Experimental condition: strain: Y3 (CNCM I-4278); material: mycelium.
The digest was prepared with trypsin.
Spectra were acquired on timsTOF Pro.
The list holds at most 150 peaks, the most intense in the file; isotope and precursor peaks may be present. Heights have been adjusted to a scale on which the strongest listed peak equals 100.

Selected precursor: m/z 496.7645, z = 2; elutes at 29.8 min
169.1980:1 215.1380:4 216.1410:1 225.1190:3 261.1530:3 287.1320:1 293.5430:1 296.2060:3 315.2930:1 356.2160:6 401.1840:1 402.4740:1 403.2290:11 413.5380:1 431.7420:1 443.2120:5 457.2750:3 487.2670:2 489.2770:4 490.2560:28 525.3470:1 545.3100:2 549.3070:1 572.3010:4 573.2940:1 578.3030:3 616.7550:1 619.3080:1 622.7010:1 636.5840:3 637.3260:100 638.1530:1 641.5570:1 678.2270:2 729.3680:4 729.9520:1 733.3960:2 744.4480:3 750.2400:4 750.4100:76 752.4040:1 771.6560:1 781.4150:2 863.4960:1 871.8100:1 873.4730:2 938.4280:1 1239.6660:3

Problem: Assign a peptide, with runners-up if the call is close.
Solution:
* ELLFSVER: 90%

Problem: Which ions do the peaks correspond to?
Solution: y3 +VER = 403.2290 | y4 +S = 490.2560 | y5 +F = 637.3260 | y6 +L = 750.4100 | y7 +L = 863.4960 | b3 +ELL = 356.2160 | y2-NH3 = 287.1320 | b2-H2O = 225.1190 | b5-H2O = 572.3010 | a2 = 215.1380 | a2 isotope = 216.1410

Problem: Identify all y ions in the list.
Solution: y3, y4, y5, y6 and y7.

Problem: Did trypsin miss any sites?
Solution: No, none.

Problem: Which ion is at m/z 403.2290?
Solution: m/z 403.2290 = y3; the last 3 residues (VER), charge 1+.

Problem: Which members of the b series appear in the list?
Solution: b3.